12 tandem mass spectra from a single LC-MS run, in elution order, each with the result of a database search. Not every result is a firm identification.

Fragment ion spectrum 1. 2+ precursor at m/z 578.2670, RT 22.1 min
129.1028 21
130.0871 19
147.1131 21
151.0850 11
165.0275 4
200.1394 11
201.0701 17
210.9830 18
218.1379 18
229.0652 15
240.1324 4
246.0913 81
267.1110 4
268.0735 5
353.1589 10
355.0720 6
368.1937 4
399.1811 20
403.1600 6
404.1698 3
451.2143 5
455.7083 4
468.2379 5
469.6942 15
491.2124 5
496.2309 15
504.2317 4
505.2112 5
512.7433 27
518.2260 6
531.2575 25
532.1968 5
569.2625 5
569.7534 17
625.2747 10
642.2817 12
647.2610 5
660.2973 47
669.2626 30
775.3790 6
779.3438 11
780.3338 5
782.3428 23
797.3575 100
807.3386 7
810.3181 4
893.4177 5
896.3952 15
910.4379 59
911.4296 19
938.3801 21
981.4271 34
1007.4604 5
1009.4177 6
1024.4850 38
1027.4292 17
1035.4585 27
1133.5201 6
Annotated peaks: y1 147.1131; y5 660.2973; y6 797.3575; y6^2 399.1811; y7 910.4379; y8 1024.4850; y8^2 512.7433; b2 246.0913; b4 496.2309; b5 647.2610; b6 810.3181; b7 938.3801; b7^2 469.6942; b8 1009.4177; b8^2 505.2112; y1-H2O 129.1028; y1-NH3 130.0871; y2-H2O 200.1394; y5-H2O 642.2817; y6-H2O 779.3438; y6-NH3 780.3338; y7-NH3 893.4177; y8-NH3 1007.4604; y8-NH3^2 504.2317; b2-NH3 229.0652; a4 468.2379; a8 981.4271; precursor-H2O^2 569.2625; precursor-NH3^2 569.7534
ID: MNIHEYQAK plus a sodium ion in place of a proton (+21.982 Da), site not determined (prob. 90%)

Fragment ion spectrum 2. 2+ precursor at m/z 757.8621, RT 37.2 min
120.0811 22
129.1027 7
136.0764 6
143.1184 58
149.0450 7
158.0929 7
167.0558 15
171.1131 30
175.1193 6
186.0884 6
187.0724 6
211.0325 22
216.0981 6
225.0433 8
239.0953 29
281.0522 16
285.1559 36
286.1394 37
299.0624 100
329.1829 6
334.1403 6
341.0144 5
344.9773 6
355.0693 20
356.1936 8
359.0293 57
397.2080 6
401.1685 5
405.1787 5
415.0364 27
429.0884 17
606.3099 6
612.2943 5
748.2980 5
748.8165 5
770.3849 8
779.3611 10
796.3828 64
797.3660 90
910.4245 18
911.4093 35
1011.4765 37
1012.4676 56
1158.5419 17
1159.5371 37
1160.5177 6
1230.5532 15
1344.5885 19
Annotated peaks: y3 397.2080; y5 612.2943; y7 796.3828; y8 911.4093; y9 1012.4676; y10 1159.5371; y11 1230.5532; y12 1344.5885; b2 171.1131; b3 285.1559; b4 356.1936; y1-H2O 129.1027; y7-NH3 779.3611; a2 143.1184; PST internal 286.1394; TN[Deamidated]PS internal 401.1685; imm F 120.0811; imm Y 136.0764
ID: AVNAFTN[Deamidated]PSTNSYK (prob. 65%); AVNAFTNPSTN[Deamidated]SYK (prob. 20%); another sequence or form (prob. 15%)

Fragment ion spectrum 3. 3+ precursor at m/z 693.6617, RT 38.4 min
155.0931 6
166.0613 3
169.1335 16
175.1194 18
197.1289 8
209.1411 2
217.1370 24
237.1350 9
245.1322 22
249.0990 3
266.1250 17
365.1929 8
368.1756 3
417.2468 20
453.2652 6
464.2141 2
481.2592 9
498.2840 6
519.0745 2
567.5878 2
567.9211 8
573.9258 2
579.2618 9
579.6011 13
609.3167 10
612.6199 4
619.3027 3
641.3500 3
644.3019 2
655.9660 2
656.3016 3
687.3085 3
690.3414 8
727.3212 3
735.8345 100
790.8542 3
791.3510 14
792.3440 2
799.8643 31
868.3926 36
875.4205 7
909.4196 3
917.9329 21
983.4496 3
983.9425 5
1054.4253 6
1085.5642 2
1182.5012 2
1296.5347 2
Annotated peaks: nothing assigned
ID: unassigned

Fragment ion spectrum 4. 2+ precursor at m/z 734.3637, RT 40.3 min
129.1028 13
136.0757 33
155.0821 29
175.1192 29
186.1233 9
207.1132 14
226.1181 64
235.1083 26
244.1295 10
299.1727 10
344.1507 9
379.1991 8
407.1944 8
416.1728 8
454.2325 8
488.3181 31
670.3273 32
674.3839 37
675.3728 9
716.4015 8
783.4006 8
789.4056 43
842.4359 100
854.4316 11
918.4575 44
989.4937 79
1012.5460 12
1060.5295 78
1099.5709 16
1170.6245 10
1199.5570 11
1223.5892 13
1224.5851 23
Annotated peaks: y1 175.1192; y4 488.3181; y6 674.3839; y7 789.4056; y8 918.4575; y9 989.4937; y10 1060.5295; y11 1223.5892; b3 244.1295; b4 407.1944; b2-H2O 155.0821; b3-H2O 226.1181; a4 379.1991; AY-CO internal 207.1132; AY internal 235.1083; imm Y 136.0757; y11+i 1224.5851
ID: ATAYAAEDADVTLR at M+1 (prob. 99%)

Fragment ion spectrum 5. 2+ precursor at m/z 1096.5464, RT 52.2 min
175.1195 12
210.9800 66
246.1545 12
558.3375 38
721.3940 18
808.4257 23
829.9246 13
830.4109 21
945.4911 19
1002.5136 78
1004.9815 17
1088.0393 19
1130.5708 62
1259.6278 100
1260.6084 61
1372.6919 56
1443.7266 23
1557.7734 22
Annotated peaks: y1 175.1195; y2 246.1545; y5 558.3375; y6 721.3940; y7 808.4257; y8 945.4911; y9 1002.5136; y10 1130.5708; y11 1259.6278; y12 1372.6919; y13 1443.7266; y14 1557.7734; y15^2 829.9246; precursor-NH3^2 1088.0393
ID: AISFDTNAIEQGHSYALQAR (prob. 99%)

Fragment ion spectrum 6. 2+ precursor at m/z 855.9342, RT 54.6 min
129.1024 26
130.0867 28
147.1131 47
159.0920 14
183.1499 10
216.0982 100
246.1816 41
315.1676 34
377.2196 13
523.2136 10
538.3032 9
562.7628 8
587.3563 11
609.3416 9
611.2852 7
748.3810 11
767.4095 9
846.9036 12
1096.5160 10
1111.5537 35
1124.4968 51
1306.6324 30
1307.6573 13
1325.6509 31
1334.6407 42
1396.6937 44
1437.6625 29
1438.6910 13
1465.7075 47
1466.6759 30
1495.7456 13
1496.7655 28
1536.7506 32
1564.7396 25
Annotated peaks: y1 147.1131; y2 246.1816; y3 377.2196; y5 587.3563; y12 1325.6509; y13 1396.6937; y14 1495.7456; y14^2 748.3810; b2 216.0982; b3 315.1676; b5 523.2136; b11 1124.4968; b13 1334.6407; b14 1465.7075; b15 1564.7396; y1-H2O 129.1024; y1-NH3 130.0867; y12-H2O 1307.6573; a15 1536.7506
ID: SQVADVNMVSAPIMVK plus a sodium ion in place of a proton (+21.982 Da), site not determined (prob. 90%)

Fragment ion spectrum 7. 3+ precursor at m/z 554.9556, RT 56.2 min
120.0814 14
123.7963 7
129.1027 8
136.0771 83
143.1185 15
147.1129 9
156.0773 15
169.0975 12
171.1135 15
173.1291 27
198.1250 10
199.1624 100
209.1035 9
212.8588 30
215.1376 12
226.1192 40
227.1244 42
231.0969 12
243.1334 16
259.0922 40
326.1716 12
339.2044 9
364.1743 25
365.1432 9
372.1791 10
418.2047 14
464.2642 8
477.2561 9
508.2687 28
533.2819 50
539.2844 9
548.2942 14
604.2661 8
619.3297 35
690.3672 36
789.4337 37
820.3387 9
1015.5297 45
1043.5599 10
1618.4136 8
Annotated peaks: y1 156.0773; y3 364.1743; y4 477.2561; y5 548.2942; y6 619.3297; y7 690.3672; y8 789.4337; y10 1015.5297; y10^2 508.2687; y2-H2O 209.1035; PEV internal 326.1716; LEE internal 372.1791; PEVAAA internal 539.2844; imm Y 136.0771
ID: ILEEYPEVAAALHAH (prob. 98%)

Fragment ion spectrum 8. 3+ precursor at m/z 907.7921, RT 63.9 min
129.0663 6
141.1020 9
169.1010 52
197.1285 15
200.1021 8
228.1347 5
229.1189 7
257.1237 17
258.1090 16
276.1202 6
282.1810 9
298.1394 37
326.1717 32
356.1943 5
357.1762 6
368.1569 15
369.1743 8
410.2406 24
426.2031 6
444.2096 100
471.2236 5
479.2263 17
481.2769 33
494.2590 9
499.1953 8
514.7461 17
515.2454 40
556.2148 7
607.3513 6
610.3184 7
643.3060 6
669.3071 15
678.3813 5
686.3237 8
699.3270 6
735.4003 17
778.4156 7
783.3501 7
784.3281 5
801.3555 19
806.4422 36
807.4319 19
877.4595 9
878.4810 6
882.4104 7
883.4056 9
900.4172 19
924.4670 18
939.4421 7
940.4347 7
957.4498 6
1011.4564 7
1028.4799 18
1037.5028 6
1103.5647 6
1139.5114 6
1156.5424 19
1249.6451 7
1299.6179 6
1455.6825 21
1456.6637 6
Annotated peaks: y3 276.1202; y5 444.2096; y6 515.2454; y7 643.3060; y10 924.4670; b2 257.1237; b7 686.3237; b8 801.3555; b9 900.4172; b10 957.4498; b11 1028.4799; b12 1156.5424; b15 1455.6825; y2-H2O 129.0663; y3-H2O 258.1090; y5-H2O 426.2031; b4-NH3 368.1569; b5-NH3 499.1953; b6-NH3 556.2148; b7-NH3 669.3071; b8-H2O 783.3501; b8-NH3 784.3281; b9-H2O 882.4104; b9-NH3 883.4056; b10-H2O 939.4421; b10-NH3 940.4347; b11-NH3 1011.4564; b12-NH3 1139.5114; AQ internal 200.1021; QV internal 228.1347; ID internal 229.1189; PAL internal 282.1810; EPA internal 298.1394; VEP internal 326.1717; VGAQ internal 356.1943; QVE internal 357.1762; APAE internal 369.1743; PALQ internal 410.2406; PALQA internal 481.2769
ID: QQGAMGIDVGAQVEAP[Oxidation]VEPALQAPAEGA at M+1 (prob. 80%); QQGAMGIDVGAQVEAPVEP[Oxidation]ALQAPAEGA at M+1 (prob. 10%)

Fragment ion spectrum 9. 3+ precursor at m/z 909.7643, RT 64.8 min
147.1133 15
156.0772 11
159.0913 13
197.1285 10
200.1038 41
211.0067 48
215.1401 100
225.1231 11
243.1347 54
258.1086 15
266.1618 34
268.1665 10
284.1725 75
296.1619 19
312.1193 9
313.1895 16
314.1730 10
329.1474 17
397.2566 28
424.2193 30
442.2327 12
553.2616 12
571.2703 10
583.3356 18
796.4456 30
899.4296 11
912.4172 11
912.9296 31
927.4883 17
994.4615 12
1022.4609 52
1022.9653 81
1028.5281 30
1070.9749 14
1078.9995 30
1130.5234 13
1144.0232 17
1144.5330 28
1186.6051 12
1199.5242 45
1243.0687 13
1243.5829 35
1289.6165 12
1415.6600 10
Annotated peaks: y1 147.1133; y2 284.1725; y3 397.2566; y4 583.3356; y6 796.4456; y7 927.4883; y8 1028.5281; y10 1186.6051; y12 1415.6600; y16^2 912.4172; y18^2 1022.4609; y19^2 1078.9995; y22^2 1243.0687; b2 243.1347; b3 314.1730; b4 442.2327; b5 571.2703; b11 1199.5242; y2-H2O 266.1618; b2-H2O 225.1231; b3-H2O 296.1619; b4-H2O 424.2193; b5-H2O 553.2616; a2 215.1401; AQ internal 200.1038; QE internal 258.1086; LAQ internal 313.1895; AQE internal 329.1474; imm W 159.0913; y18^2+i 1022.9653
ID: ELAQELGYTGDINDSATMNVWLHK, carrying a sodium ion in place of a proton (+21.982 Da) at an undetermined site (prob. 90%)

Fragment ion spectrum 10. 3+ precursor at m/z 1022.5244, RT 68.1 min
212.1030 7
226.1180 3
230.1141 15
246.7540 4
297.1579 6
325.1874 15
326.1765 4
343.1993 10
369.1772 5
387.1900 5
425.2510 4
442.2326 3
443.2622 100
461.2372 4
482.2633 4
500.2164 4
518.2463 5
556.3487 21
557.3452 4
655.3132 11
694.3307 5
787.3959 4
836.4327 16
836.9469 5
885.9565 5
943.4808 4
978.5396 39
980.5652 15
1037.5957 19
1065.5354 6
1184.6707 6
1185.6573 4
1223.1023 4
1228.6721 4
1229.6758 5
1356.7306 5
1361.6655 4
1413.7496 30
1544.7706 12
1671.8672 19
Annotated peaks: y5 461.2372; y7 655.3132; y10 978.5396; y12 1228.6721; y16 1671.8672; y16^2 836.4327; y17^2 885.9565; y18^2 943.4808; y23^2 1223.1023; b2 230.1141; b3 343.1993; b2-H2O 212.1030; b3-H2O 325.1874; b3-NH3 326.1765; b7-NH3 787.3959; PQMSHI internal 694.3307; y12+i 1229.6758
ID: QTIIYNAMGWDVPQMSHIPLIHGADGAK at M+2 (prob. 85%); another sequence or form (prob. 15%)

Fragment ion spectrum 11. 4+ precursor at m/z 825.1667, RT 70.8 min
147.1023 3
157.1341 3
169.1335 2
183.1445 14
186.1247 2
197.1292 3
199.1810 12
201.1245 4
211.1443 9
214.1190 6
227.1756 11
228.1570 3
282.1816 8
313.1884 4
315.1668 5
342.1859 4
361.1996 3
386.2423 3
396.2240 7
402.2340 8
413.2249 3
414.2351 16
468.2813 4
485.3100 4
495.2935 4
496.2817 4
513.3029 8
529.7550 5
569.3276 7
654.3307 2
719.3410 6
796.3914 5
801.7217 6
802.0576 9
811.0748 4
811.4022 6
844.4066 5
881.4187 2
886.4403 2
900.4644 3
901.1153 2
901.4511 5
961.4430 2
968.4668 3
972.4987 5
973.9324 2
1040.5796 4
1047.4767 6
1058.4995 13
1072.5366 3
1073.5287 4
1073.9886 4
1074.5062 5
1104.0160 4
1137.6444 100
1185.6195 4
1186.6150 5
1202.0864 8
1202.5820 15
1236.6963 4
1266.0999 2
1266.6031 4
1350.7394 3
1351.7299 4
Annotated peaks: y8 719.3410; y11 961.4430; y12 1058.4995; y12^2 529.7550; y20^2 973.9324; y21^2 1047.4767; y22^2 1104.0160; y24^2 1202.0864; y24^3 801.7217; y26^2 1266.0999; y26^3 844.4066; y28^3 901.1153; y30^3 968.4668; b3 282.1816; a2 157.1341; y24^3+i 802.0576; y28^3+i 901.4511; y24^2+i 1202.5820; y26^2+i 1266.6031
ID: ALPIMAGLGAPVIFDATHSVQQPGGQGGSTGGQR, carrying a sodium ion in place of a proton (+21.982 Da) at an undetermined site (prob. 40%); another sequence or form (prob. 60%)

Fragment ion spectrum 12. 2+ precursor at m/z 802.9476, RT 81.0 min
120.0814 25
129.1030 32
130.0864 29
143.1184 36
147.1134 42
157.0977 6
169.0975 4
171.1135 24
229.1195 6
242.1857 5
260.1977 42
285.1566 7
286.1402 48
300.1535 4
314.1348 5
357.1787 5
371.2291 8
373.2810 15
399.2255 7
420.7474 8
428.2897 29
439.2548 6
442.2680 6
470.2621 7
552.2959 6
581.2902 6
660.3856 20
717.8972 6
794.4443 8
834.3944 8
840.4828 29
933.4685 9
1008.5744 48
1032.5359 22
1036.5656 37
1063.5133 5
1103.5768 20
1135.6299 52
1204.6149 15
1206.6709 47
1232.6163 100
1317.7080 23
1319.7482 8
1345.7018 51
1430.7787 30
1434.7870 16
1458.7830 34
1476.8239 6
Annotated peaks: y1 147.1134; y2 260.1977; y3 373.2810; y9 1036.5656; y10 1135.6299; y11 1206.6709; y12 1319.7482; y12^2 660.3856; y13 1434.7870; y13^2 717.8972; b2 171.1135; b3 286.1402; b4 399.2255; b5 470.2621; b8 834.3944; b9 933.4685; b10 1032.5359; b11 1103.5768; b12 1232.6163; b13 1345.7018; b14 1458.7830; y1-H2O 129.1030; y1-NH3 130.0864; y2-H2O 242.1857; a2 143.1184; a4 371.2291; a5 442.2680; a12 1204.6149; a13 1317.7080; ID internal 229.1195; AVN internal 285.1566; DLA internal 300.1535
ID: GIDLAVNEVVAELLK, carrying a sodium ion in place of a proton (+21.982 Da) at an undetermined site (prob. 90%)

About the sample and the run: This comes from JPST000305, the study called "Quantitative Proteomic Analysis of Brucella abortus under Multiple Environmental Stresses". Sample from Brucella abortus. Recorded for this sample: strain: 104-M; material: cells. Digestion: trypsin. Instrument | Q Exactive.